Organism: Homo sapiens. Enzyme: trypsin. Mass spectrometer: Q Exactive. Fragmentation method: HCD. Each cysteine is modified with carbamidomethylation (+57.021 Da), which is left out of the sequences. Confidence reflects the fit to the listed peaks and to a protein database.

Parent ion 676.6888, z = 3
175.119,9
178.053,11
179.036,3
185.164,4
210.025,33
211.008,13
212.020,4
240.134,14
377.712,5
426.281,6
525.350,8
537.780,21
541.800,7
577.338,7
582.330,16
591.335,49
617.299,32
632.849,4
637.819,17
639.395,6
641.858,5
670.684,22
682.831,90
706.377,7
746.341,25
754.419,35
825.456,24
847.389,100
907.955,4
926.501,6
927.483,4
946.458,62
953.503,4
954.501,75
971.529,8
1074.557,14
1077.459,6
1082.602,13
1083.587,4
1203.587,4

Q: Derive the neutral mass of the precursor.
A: Applying (m/z − 1.00728) × 3 yields 2027.045 Da.

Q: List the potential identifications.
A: GRVLVNDAQ(+0.98)KVTEGQQER
ID confidence: almost certain

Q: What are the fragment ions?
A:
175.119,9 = y1
178.053,11 = none
179.036,3 = none
185.164,4 = none
210.025,33 = none
211.008,13 = none
212.020,4 = none
240.134,14 = none
377.712,5 = b7(2+)
426.281,6 = b4
525.350,8 = b5
537.780,21 = y9(2+)
541.800,7 = b10(2+)
577.338,7 = none
582.330,16 = b11-H2O(2+)
591.335,49 = b11(2+)
617.299,32 = y5
632.849,4 = b12-H2O(2+)
637.819,17 = y11(2+)
639.395,6 = b6
641.858,5 = b12(2+)
670.684,22 = p-H2O(3+)
682.831,90 = none
706.377,7 = b13(2+)
746.341,25 = y6
754.419,35 = b7
825.456,24 = b8
847.389,100 = y7
907.955,4 = y16(2+)
926.501,6 = a9
927.483,4 = none
946.458,62 = y8
953.503,4 = none
954.501,75 = b9
971.529,8 = none
1074.557,14 = y9
1077.459,6 = none
1082.602,13 = b10
1083.587,4 = none
1203.587,4 = y10

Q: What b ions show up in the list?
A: b4, b5, b6, b7, b8, b9, b10, b11, b12 and b13.

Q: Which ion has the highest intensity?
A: The identity of the m/z 847.389 peak is y7: the last 7 residues (TEGQQER), charge 1+.

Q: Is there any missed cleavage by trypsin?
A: 2, after R2 and K10.

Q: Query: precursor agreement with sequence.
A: Using the theoretical m/z of 676.6871, one obtains an error of +2.5 ppm.